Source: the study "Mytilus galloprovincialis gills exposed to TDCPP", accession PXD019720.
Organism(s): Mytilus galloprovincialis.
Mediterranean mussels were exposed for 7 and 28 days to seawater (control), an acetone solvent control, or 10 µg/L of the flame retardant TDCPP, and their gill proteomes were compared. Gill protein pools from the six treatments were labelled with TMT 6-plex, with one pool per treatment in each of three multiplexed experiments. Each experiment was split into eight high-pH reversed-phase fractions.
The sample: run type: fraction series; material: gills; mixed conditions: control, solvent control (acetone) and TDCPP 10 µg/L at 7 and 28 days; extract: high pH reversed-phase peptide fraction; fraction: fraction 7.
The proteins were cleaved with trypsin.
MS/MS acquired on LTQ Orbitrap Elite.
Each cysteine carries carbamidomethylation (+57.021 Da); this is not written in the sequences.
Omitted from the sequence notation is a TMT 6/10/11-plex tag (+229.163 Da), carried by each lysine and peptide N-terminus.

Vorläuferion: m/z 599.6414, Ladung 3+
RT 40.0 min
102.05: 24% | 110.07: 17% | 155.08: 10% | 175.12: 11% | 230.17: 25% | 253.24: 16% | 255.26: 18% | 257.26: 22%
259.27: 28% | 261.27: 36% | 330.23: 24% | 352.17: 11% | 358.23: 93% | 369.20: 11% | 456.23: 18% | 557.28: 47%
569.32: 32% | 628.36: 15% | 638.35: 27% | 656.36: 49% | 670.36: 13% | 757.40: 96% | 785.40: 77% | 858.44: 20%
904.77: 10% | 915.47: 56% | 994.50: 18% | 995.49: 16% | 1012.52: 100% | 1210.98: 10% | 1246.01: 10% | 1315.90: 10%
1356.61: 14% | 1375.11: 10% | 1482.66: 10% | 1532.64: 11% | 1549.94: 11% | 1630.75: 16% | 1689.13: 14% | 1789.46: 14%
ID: QPNSEPGTSITSHGR (prob. 99%)
Molecular formula: C71[13C]4H122N23[15N]O27
Calculated monoisotopic mass: 1795.9016 Da
Intensity explained: 76%
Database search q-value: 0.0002
Protein match: Transglutaminase 1 (MGAL_10B017019, A0A8B6CK43)
Protein's organism: Mytilus galloprovincialis
Precursor neutral mass: 1795.902 Da
Residues the ladder does not order: P2-N3, H13-G14
Annotated peaks: 102.05 [Imm-E]; 110.07 [Imm-H]; 155.08 [int. PG]; 175.12 [y1]; 230.17 [intact tag]; 330.23 [a1]; 352.17 [y3-NH3]; 358.23 [b1]; 369.20 [y3]; 456.23 [y4]; 557.28 [y5]; 569.32 [b3]; 628.36 [a4]; 638.35 [b4-H2O]; 656.36 [b4]; 670.36 [y6]; 757.40 [y7]; 785.40 [b5]; 858.44 [y8]; 915.47 [y9]; 994.50 [y10-H2O]; 995.49 [y10-NH3]; 1012.52 [y10]